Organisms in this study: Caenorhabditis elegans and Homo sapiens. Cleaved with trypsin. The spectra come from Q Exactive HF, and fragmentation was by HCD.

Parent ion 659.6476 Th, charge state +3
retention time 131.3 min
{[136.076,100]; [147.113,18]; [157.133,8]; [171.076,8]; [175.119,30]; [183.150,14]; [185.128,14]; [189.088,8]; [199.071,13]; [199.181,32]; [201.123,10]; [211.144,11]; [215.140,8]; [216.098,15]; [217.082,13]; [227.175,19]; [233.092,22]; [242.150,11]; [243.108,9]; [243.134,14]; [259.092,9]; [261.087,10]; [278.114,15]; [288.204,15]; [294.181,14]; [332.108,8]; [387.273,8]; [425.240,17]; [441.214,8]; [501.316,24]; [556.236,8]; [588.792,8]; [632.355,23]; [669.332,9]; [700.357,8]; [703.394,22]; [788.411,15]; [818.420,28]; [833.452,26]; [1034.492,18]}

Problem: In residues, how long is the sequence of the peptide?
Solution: Residue count: 15.

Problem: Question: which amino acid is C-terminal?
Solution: Lysine, symbol K.

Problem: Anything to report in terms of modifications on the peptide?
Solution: Yes, it carries oxidation on M13.

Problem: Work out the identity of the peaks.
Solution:
136.08,Imm-Y
147.11,y1
261.09,b2-17
278.11,b2
294.18,y2
441.21,y3
556.24,y4
588.79,y9^2
669.33,y5

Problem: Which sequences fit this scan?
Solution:
1) YNQFFTHEQLLDM(ox)FK 99%

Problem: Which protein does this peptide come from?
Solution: Fatty acid synthase (fasn-1, P91871, Caenorhabditis elegans), residues 1444 to 1458.

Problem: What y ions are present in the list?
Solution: y1, y2, y3, y4, y5 and y9.

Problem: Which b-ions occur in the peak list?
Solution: b2.

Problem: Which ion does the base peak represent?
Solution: m/z 136.076 is Imm-Y: the immonium ion of tyrosine.